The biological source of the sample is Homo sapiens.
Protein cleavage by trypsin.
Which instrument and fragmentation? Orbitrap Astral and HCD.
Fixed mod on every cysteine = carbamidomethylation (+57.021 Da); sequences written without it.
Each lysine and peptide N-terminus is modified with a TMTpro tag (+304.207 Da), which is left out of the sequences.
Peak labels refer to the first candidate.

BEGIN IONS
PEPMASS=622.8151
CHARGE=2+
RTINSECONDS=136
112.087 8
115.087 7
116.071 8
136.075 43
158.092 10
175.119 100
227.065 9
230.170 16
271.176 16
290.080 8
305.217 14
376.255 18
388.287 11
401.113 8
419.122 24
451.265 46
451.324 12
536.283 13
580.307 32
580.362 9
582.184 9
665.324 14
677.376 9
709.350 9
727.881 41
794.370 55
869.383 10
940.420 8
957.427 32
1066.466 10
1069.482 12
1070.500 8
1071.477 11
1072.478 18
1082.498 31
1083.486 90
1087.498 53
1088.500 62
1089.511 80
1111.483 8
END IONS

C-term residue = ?
Arginine (R).

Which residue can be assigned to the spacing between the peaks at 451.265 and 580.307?
The spacing comes out at 129.042. That corresponds to glutamate (E), residue mass 129.043.

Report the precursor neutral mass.
1243.616 Da, where the mass equals 2 times (m/z − 1.00728).

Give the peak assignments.
y1 +R at 175.119; y3 +YL at 451.265; y4 +E at 580.307; y5 +E at 709.350; y6 +C at 869.383; b1 +A at 376.255; b2 +C at 536.283; b3 +E at 665.324; b4 +E at 794.370; b5 +Y at 957.427; b6 +L at 1070.500; y1-NH3 at 158.092; y2-NH3 at 271.176; internal CE at 290.080; internal CEE-H2O at 401.113; internal CEE at 419.122; internal CEEY at 582.184; imm R-NH3 at 112.087; imm Y at 136.075

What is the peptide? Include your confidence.
ACEEYLR
Estimated confidence: 99%

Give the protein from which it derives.
Maestro heat-like repeat-containing protein family member 1 (MROH1, Q8NDA8), residues 46 to 52.

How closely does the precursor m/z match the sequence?
Referenced to the computed m/z of 622.8169, the error is -2.8 ppm.

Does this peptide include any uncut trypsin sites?
None.